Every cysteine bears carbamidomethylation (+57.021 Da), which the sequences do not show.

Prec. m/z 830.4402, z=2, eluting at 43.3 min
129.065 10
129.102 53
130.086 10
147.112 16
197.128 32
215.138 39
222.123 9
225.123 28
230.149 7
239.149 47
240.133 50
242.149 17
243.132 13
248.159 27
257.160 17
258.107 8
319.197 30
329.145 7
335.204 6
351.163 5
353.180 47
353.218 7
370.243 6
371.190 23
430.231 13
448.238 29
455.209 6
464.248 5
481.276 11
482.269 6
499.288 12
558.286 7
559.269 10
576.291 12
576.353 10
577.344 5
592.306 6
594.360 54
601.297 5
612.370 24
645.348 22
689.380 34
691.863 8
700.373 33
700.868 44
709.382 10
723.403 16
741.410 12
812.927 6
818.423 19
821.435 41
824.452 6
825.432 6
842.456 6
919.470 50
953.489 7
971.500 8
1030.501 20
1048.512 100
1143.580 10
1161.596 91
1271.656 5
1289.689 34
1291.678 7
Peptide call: EIQKLETELQEATK
Posterior probability: 99%
Molecular formula: C71H122N18O27; Monoisotopic mass: 1658.8727 Da; Precursor error: -4.1 ppm; Share of listed intensity explained: 82%; Bond coverage: 12 of 13; Organism: Homo sapiens; Observed mass: 1658.866 Da
Ion assignments:
129.102: y1-H2O
130.086: y1-NH3
147.112: y1
215.138: a2
225.123: b2-H2O
230.149: y2-H2O
242.149: internal IQ
243.132: b2
248.159: y2
257.160: internal QK
258.107: internal QE
319.197: y3
329.145: internal QEA
353.180: b3-H2O
370.243: internal IQK
371.190: b3
430.231: y4-H2O
448.238: y4
481.276: b4-H2O
499.288: b4
558.286: y5-H2O
559.269: y5-NH3
576.291: y5
594.360: b5-H2O
612.370: b5
645.348: y11++
689.380: y6
700.373: y12-H2O++
700.868: y12-NH3++
709.382: y12++
723.403: b6-H2O
741.410: b6
818.423: y7
821.435: prec-H2O++
824.452: b7-H2O
825.432: b7-NH3
842.456: b7
919.470: y8
953.489: b8-H2O
971.500: b8
1030.501: y9-H2O
1048.512: y9
1143.580: y10-H2O
1161.596: y10
1289.689: y11

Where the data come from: Biological source: Homo sapiens. Enzyme used for proteolysis: trypsin. Note that fragmentation was by HCD.